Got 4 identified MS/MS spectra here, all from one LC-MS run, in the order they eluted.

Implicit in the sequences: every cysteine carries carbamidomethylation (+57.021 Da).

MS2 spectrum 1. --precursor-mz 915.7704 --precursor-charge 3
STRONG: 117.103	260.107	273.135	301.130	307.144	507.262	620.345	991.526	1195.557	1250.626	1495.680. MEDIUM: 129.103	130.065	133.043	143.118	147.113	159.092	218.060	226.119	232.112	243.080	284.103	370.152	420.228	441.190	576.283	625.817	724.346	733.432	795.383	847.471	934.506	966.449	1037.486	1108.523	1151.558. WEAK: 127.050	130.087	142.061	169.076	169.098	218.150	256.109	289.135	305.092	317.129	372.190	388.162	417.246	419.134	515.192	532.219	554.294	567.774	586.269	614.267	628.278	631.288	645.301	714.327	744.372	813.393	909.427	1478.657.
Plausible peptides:
1. TRAANMFKMAKNWSAAGNAFCQAAK - 90%
Molecular formula: C118H185N37O33S3
Share of listed intensity explained: 27%
Residues the ladder does not order: T1-K11, N12-W13, F20-C21, Q22-A23
Labelled peaks:
y1-H2O 129.103
y1-NH3 130.087
immonium C(cam) 133.043
y1 147.113
immonium W 159.092
y2 218.150
internal-ANM 317.129
internal-NWS-H2O 370.152
internal-NWS 388.162
y4 417.246
y6 724.346
y7 795.383
y8 909.427
y9 966.449
y10 1037.486
y11 1108.523
y12 1195.557
y14-NH3 1478.657
y14 1495.680

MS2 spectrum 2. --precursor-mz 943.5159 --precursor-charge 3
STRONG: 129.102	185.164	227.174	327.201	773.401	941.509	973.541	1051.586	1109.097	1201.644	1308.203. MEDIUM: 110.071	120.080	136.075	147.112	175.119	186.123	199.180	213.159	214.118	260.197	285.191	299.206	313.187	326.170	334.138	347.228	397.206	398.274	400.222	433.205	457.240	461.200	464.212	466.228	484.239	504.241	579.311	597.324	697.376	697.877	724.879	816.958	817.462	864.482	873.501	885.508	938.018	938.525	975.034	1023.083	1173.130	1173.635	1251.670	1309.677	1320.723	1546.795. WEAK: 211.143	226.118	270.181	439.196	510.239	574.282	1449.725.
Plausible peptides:
1. LVGGVGQDGVAELGVRPGGGPVSVELVGPR with an M+1 precursor - 90%
Molecular formula: C123H207N37O39
Share of listed intensity explained: 45%
Residues the ladder does not order: L1-V2, G14-R16, P17-P29
Labelled peaks:
y1 175.119
a2 185.164
b2 213.159
internal-VGG 214.118
b3 270.181
a4 299.206
internal-VGGV 313.187
b4 327.201
y17++ 816.958
y17++ 13C 817.462
y18++ 873.501
y19++ 938.018
y9-NH3 938.525
y20++ 973.541
y21++ 1023.083
y22++ 1051.586
y23++ 1109.097
y24++ 1173.130
y24++ 13C 1173.635
y25++ 1201.644
y28++ 1308.203
y14 1320.723

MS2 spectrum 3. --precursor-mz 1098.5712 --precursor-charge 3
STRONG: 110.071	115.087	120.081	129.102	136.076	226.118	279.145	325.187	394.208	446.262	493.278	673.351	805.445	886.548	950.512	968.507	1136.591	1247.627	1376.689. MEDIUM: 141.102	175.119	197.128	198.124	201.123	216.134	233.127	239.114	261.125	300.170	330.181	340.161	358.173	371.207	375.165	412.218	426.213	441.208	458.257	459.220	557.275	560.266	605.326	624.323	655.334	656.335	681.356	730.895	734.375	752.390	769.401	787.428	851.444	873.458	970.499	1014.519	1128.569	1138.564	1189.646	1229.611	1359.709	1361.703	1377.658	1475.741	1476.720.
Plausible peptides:
1. SKLEFSIYPAPQVSTAVVEPYNSILTTHTT - 99%
Molecular formula: C150H233N35O48
Share of listed intensity explained: 70%
Residues the ladder does not order: S1-K2, L3-E4, S6-I7, P9-A10, P11-Q12, S14-V17, P20-N22, S23-I24, H28-T30
Labelled peaks:
immonium H 110.071
immonium F 120.081
immonium Y 136.076
b2-H2O 198.124
internal-SI 201.123
b2 216.134
internal-PQ 226.118
internal-YP-CO 233.127
internal-TH 239.114
internal-YP 261.125
internal-PQV 325.187
y3-H2O 340.161
y3 358.173
internal-PYN 375.165
internal-PAPQ 394.208
internal-PQVS 412.218
y4-H2O 441.208
b4 458.257
y4 459.220
internal-PAPQV 493.278
y5 560.266
b5 605.326
y11++ 624.323
y6-H2O 655.334
y6 673.351
b12++ 681.356
b13++ 730.895
b7-H2O 787.428
b7 805.445
b16-H2O++ 851.444
y8 873.458
b8-H2O 950.512
b8 968.507
y9-NH3 970.499
b10 1136.591
y11-H2O 1229.611
y11 1247.627
b12 1361.703
y12 1376.689
y13 1475.741

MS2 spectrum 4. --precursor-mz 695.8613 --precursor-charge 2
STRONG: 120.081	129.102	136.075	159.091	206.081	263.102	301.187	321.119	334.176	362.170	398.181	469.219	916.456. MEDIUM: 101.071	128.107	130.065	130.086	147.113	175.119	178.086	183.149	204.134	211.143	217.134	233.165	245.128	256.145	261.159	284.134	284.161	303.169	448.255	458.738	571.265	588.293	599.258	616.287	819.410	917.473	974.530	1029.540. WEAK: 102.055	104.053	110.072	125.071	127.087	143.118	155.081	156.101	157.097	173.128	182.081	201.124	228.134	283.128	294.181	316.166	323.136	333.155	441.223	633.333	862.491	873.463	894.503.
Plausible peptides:
1. (+42.01)-YGVLPWNAFPGK - 99%
Molecular formula: C69H95N15O16
Share of listed intensity explained: 72%
Residues the ladder does not order: N7-A8
Labelled peaks:
immonium F 120.081
internal-PG-CO 127.087
y1-H2O 129.102
y1-NH3 130.086
immonium Y 136.075
y1 147.113
internal-PG 155.081
internal-GV 157.097
immonium W 159.091
a1 178.086
internal-LP-CO 183.149
y2 204.134
b1 206.081
internal-LP 211.143
internal-FP-CO 217.134
internal-FP 245.128
b2 263.102
y3-NH3 284.161
y3 301.187
internal-AFP 316.166
internal-NAF 333.155
a3 334.176
b3 362.170
internal-PWN 398.181
y4 448.255
y8++ 458.738
internal-PWNA 469.219
internal-PWNAF 616.287
y6 633.333
y7 819.410
y8 916.456
y9 1029.540

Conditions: Sample origin: Homo sapiens. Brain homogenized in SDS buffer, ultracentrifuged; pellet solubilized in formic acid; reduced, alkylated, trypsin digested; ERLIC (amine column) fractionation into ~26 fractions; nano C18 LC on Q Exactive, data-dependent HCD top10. Fragmentation technique: HCD.